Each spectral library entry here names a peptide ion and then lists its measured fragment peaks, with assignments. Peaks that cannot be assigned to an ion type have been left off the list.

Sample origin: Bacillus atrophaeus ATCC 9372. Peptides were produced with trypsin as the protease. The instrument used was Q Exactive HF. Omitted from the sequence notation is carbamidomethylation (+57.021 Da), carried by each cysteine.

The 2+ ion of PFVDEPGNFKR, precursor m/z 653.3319
[120.080,28] [imm F];[175.118,37] [y1];[217.133,87] [a2];[245.127,96] [b2]
[342.127,15] [internal DEP];[344.193,12] [b3];[459.218,39] [b4];[718.397,100] [y6]
[847.434,40] [y7];[962.462,75] [y8];[1061.540,59] [y9];[1208.590,17] [y10]
Conf.: 99%